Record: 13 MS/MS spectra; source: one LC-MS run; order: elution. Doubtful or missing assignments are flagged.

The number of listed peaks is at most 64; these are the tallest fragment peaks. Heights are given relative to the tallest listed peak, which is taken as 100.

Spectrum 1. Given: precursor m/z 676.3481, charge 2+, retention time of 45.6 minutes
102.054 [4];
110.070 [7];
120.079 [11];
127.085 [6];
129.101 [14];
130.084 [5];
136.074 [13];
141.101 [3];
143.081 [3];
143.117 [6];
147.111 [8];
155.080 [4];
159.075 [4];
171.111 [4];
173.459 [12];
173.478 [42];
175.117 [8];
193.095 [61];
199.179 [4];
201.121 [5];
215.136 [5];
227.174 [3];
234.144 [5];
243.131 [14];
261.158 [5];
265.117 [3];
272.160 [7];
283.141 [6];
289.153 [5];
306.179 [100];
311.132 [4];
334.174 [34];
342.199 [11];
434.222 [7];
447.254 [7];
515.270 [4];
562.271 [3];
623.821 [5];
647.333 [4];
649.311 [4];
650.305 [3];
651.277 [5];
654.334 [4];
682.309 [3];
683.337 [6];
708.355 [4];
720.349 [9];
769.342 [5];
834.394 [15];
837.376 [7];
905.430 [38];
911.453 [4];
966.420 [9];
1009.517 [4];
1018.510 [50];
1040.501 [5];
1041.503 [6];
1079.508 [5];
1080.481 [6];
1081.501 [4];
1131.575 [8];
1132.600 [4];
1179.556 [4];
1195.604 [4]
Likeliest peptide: (cam)-YLIANASQAESK
Probability correct: 0.70
Neutral mass: 1350.682 Da
Fragment assignments: immonium E 102.05, y1-18 129.10, y1-17 130.08, immonium Y 136.07, y1 147.11, internal-AS 159.08, a1 193.10, internal-LI-28 199.18, internal-LI 227.17, y2 234.14, a2 306.18, b2 334.17, y4 434.22, b3 447.25, y6 649.31, y7 720.35, y8 834.39, y9 905.43, y10 1018.51

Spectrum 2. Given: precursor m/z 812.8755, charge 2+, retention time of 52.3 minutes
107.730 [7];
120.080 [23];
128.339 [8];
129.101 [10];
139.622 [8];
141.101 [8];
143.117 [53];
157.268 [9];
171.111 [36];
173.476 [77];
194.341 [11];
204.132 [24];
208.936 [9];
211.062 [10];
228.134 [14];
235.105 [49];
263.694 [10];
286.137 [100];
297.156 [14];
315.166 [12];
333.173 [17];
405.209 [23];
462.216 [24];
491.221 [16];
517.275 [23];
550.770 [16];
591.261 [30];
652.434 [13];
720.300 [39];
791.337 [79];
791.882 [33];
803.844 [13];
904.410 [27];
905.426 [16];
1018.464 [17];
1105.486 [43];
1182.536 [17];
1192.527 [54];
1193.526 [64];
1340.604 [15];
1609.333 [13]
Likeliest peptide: VADFSSNLAEEEE(cam)K
Probability correct: 0.30
Competing matches: VADFSSNLAEEEEK(cam) [0.10]
Same sequence; the site is what is uncertain.
Neutral mass: 1623.736 Da
Fragment assignments (first sequence): immonium F 120.08, y1-18 129.10, a2 143.12, b2 171.11, internal-NL 228.13, internal-FS 235.11, b3 286.14, y2-18 315.17, y2 333.17, y3 462.22, y4 591.26, y5 720.30, y6 791.34, parent-18^2 803.84, y7 904.41, b9 905.43, y8 1018.46, y9 1105.49, y10 1192.53, y10 isotope 1193.53

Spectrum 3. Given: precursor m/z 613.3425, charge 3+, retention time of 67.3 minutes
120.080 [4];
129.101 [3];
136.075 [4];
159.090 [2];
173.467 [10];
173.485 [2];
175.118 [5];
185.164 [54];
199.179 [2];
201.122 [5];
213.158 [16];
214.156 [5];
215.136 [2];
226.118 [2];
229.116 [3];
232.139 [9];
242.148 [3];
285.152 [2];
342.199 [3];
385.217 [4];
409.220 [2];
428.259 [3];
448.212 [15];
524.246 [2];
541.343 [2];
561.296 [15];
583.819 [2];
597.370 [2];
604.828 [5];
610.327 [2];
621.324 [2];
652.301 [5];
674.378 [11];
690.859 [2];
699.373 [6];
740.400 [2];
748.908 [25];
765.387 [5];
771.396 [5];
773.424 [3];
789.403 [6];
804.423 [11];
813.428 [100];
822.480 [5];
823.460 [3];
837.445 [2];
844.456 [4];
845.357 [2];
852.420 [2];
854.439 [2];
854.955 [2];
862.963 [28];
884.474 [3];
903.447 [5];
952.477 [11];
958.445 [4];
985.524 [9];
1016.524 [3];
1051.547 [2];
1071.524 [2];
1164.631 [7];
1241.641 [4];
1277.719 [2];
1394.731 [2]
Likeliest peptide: not identified
Neutral mass: 1837.006 Da

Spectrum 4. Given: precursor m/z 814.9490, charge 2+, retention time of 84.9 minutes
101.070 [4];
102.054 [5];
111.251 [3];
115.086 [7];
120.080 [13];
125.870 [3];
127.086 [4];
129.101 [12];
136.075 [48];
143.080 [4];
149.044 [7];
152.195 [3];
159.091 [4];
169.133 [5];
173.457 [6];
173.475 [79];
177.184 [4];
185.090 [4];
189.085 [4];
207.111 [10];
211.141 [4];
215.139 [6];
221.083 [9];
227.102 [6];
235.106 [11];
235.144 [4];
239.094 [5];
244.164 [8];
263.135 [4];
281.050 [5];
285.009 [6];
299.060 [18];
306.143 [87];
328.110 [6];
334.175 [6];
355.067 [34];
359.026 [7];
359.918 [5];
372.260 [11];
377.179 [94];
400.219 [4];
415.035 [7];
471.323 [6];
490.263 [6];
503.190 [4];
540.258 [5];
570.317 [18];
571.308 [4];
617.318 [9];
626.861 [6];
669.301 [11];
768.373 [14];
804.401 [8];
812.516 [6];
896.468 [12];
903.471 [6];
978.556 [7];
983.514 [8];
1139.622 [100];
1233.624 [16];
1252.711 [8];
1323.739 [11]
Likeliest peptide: (carb)-VYALPDDLVEVKPK
Probability correct: 0.80
Neutral mass: 1627.883 Da
Fragment assignments: immonium E 102.05, a1 115.09, y1-18 129.10, immonium Y 136.08, b1 143.08, internal-YA-28 207.11, internal-LP 211.14, internal-YA 235.11, y2 244.16, b2 306.14, internal-PDD 328.11, y3 372.26, b3 377.18, y4 471.32, b4 490.26, y10^2 570.32, y11^2 626.86, internal-PDDLVE 669.30, y7 812.52, y10 1139.62, y11 1252.71, y12 1323.74

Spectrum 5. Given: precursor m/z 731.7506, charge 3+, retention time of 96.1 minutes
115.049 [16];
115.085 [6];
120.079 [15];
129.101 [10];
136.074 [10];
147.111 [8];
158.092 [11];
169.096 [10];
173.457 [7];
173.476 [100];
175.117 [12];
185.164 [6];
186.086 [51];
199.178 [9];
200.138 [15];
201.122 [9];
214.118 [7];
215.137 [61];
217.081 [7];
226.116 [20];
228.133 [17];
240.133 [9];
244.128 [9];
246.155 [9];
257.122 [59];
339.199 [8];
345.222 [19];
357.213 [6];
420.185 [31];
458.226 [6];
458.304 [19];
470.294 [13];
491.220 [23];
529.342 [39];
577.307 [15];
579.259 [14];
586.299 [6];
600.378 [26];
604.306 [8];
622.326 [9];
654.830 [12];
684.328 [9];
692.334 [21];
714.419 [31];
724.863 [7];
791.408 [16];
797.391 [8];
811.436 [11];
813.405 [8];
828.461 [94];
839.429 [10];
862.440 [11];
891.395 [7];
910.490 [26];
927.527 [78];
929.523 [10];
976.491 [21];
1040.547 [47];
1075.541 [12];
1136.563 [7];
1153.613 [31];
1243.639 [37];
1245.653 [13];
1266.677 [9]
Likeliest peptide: VGSLLGNN(deam)GLNLLVNNAAIVAR
Probability correct: 0.80
Competing matches: VGSLLGN(deam)NGLNLLVNNAAIVAR [0.15]
Same sequence; the site is what is uncertain.
Neutral mass: 2192.230 Da
Fragment assignments (first sequence): a2 129.10, y1-17 158.09, y1 175.12, internal-NA 186.09, internal-LN-28 200.14, internal-SL 201.12, internal-VN 214.12, b3-18 226.12, internal-LN 228.13, b3 244.13, y2 246.16, internal-NAA 257.12, b4-18 339.20, y3 345.22, b4 357.21, y4 458.30, b5 470.29, y5 529.34, y6 600.38, y7 714.42, y8-17 811.44, b9 813.41, y8 828.46, y18-17^2 910.49, y9 927.53, b12 1153.61

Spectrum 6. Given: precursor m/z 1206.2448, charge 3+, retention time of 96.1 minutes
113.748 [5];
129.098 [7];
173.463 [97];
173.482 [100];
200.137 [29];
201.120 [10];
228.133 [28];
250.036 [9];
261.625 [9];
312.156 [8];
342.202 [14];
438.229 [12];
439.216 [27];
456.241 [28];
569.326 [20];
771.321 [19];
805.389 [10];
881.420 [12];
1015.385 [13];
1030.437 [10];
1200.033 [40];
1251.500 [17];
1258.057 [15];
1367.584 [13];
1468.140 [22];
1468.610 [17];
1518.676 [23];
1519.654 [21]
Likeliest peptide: QVIDLLAEGYDPENLDIAQPAVHVEDWYC(cam)SR isolated at M+1
Probability correct: 0.60
Neutral mass: 3615.713 Da (M+1 peak)
Fragment assignments: a2 200.14, b2 228.13, internal-IDL 342.20, b4-18 438.23, b4-17 439.22, b4 456.24, b5 569.33, y5 771.32, y7 1015.39, y9 1251.50, y12 1518.68

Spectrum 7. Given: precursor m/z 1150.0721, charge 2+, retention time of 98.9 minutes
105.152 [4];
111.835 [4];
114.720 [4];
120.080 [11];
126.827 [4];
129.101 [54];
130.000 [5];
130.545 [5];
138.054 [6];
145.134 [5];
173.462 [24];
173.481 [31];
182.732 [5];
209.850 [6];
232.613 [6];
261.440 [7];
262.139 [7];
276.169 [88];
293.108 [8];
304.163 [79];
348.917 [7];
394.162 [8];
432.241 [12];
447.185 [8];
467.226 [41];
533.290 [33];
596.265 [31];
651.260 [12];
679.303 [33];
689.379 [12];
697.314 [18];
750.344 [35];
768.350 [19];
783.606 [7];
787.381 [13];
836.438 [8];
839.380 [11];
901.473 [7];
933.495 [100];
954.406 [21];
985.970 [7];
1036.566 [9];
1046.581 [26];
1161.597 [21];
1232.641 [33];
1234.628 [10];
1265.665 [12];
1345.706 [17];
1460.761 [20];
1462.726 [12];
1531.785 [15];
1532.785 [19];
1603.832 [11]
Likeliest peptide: (cam)-VFYETAADIADLPFGVTGLDK
Probability correct: 0.40
Neutral mass: 2298.130 Da
Fragment assignments: immonium F 120.08, a1 129.10, y2 262.14, a2 276.17, b2 304.16, y4 432.24, b3 467.23, y5 533.29, b4 596.27, b5-18 679.30, y7 689.38, b5 697.31, b6-18 750.34, b6 768.35, y8 836.44, b7 839.38, y9 933.50, b8 954.41, y10 1046.58, y11 1161.60, y12 1232.64, y13 1345.71, y14 1460.76, y15 1531.79, y15 isotope 1532.79

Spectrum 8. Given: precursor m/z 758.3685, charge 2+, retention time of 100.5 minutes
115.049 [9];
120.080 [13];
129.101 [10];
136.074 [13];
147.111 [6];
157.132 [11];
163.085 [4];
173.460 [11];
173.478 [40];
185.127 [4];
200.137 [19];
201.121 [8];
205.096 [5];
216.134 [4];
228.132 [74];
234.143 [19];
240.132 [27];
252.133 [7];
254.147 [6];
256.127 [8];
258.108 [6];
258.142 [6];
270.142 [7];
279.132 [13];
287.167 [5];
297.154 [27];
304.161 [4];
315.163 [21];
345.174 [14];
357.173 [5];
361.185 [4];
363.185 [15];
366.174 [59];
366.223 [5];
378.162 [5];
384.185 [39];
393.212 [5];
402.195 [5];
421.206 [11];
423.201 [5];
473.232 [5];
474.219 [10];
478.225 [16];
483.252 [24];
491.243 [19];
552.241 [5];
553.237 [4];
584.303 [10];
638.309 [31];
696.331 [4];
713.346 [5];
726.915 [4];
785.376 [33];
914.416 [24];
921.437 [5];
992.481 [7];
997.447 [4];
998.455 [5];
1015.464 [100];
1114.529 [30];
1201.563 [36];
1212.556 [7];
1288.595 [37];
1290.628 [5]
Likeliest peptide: (carb)-ALSSVTEFFQESK
Probability correct: 0.90
PTMs: carbamylation on the N-terminus
Theoretical neutral mass: 1514.7253 Da
Share of listed intensity explained: 69%
Cleavages seen: 12 of 12
Neutral mass: 1514.722 Da
Order taken from the database: none
Fragment assignments: b1 115.05, immonium F 120.08, y1-18 129.10, y1 147.11, a2 200.14, internal-LS 201.12, y2-18 216.13, b2 228.13, y2 234.14, internal-QE 258.11, a3 287.17, b3-18 297.15, b3 315.16, y3-18 345.17, y3 363.19, internal-TEF 378.16, b4-18 384.19, b4 402.20, internal-FFQ 423.20, y4-18 473.23, y4-17 474.22, b5-18 483.25, y4 491.24, internal-EFFQ 552.24, b6-18 584.30, y5 638.31, b7-18 713.35, y6 785.38, y7 914.42, y8-18 997.45, y8-18 isotope 998.46, y8 1015.46, y9 1114.53, y10 1201.56, y11 1288.60

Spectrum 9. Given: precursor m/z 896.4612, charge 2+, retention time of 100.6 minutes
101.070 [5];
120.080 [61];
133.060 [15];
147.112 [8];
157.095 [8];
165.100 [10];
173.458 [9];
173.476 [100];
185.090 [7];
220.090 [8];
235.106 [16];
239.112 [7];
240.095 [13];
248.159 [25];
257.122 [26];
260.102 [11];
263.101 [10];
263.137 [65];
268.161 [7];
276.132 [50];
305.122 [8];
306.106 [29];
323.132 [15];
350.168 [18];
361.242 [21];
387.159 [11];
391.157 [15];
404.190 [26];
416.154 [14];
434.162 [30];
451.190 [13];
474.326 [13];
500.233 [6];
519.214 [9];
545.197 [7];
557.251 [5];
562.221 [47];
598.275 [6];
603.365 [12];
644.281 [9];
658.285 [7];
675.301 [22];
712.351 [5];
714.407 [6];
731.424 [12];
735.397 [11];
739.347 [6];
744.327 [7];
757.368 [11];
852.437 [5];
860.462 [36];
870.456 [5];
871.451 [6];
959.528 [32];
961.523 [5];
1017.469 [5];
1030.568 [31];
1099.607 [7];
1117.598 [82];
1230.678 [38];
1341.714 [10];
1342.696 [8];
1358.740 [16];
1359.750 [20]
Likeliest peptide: (carb)-DFQQLSAVEQELLTK
Probability correct: 0.60
Neutral mass: 1790.908 Da
Fragment assignments: immonium Q 101.07, immonium F 120.08, y1 147.11, y2 248.16, internal-QQ 257.12, internal-FQ 276.13, b2 306.11, y3 361.24, internal-FQQ 404.19, b3-18 416.15, b3 434.16, y4 474.33, internal-EQEL 500.23, b4-17 545.20, b4 562.22, y5 603.37, b5 675.30, y6 731.42, y13-17^2 735.40, b6-18 744.33, y7 860.46, y8 959.53, y9 1030.57, y10 1117.60, y11 1230.68, y12-17 1341.71, y12 1358.74, y12 isotope 1359.75

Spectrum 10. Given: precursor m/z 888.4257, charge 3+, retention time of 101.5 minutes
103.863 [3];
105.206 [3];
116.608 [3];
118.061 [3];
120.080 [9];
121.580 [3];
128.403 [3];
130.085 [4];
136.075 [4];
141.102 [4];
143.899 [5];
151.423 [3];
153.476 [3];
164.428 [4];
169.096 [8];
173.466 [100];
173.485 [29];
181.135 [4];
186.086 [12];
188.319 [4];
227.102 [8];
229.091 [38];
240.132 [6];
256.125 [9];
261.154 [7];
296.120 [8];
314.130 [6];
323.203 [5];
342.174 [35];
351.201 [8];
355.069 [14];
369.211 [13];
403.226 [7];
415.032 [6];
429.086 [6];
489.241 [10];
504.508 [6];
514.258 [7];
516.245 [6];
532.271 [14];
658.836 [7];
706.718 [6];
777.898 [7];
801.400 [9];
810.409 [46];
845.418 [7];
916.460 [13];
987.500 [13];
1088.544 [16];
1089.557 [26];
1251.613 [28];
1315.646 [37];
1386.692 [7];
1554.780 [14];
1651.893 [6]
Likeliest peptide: (carb)-GQLFC(cam)DPTFPAAPESLGFNELGPR
Probability correct: 0.40
Neutral mass: 2662.255 Da
Fragment assignments: immonium F 120.08, b2 229.09, internal-PAA 240.13, internal-DPT-18 296.12, internal-DPT 314.13, b3 342.17, b4 489.24, internal-PTFPA 514.26, y15^2 777.90, y10 1089.56, y12 1315.65, y13 1386.69, y15 1554.78

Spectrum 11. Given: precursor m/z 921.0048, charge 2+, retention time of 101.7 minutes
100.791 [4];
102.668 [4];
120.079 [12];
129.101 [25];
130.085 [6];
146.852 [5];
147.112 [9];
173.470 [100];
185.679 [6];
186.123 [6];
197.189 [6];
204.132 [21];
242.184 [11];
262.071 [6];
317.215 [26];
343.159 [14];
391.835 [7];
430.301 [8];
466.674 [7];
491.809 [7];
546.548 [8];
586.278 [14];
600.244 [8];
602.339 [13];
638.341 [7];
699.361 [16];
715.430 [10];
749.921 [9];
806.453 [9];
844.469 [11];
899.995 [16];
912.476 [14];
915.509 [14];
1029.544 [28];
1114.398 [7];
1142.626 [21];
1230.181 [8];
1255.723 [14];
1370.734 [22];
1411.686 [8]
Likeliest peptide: (carb)-GELKDLLNAELGDILGK
Probability correct: 0.90
PTMs: carbamylation on the N-terminus
Theoretical neutral mass: 1839.9942 Da
Share of listed intensity explained: 60%
Cleavages seen: 14 of 16
Neutral mass: 1839.995 Da
Order taken from the database: G1-E2, G12-D13
Fragment assignments: y1-18 129.10, y1-17 130.09, y1 147.11, y2-18 186.12, y2 204.13, internal-LK 242.18, y3 317.22, b3 343.16, y4 430.30, b5 586.28, y6 602.34, b6 699.36, y7 715.43, y14^2 749.92, y15^2 806.45, y8 844.47, parent-17^2 912.48, y9 915.51, y10 1029.54, y11 1142.63, y12 1255.72, y13 1370.73, b13 1411.69

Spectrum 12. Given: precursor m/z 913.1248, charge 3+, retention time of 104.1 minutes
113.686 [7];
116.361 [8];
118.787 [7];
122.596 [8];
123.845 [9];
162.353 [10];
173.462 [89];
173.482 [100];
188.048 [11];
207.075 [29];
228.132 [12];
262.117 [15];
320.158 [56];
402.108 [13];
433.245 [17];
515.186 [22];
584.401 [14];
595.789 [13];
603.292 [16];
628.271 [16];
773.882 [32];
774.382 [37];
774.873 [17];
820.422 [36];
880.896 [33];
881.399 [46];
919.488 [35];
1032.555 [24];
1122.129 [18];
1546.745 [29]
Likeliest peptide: (carb)-YLLQYQEPIPC(cam)EQLVTALC(cam)DIK
Probability correct: 0.40
Neutral mass: 2736.353 Da
Fragment assignments: b1 207.08, b2 320.16, b3 433.25, internal-PC(cam)EQ 515.19, internal-PC(cam)EQL 628.27, y13^2 773.88, y13^2 isotope 774.38, y7 820.42, y8 919.49, y9 1032.56, y13 1546.75

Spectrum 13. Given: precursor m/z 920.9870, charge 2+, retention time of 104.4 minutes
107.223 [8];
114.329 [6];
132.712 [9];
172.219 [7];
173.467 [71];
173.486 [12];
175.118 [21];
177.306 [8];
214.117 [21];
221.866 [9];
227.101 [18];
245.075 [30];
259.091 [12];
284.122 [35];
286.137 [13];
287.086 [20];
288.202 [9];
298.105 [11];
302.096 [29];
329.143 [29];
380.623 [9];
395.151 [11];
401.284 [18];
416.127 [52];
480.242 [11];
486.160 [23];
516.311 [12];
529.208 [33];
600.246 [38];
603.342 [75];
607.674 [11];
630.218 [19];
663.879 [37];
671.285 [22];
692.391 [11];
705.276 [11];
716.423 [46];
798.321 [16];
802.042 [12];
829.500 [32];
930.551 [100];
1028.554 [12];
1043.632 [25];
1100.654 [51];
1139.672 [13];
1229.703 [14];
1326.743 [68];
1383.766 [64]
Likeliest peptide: (carb)-GIDEGPEGLTLISDIIR
Probability correct: 0.80
Neutral mass: 1839.959 Da
Fragment assignments: y1 175.12, b2 214.12, internal-PE 227.10, internal-DE 245.08, internal-EGP 284.12, y2 288.20, internal-DEG 302.10, b3 329.14, y3 401.28, y4 516.31, y5 603.34, y12^2 663.88, y13^2 692.39, y6 716.42, b8 798.32, y7 829.50, y8 930.55, y9 1043.63, y10 1100.65, y11 1229.70, y12 1326.74, y13 1383.77

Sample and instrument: Origin (species): Labeo rohita. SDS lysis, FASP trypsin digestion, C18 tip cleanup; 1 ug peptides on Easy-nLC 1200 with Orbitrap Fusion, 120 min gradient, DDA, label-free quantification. The sample: material: intestine tissue; treatment: vehicle (PBS injection); time: 48 hours post infection. The peptides result from digestion with trypsin. How were the spectra acquired? On Orbitrap Fusion, using HCD.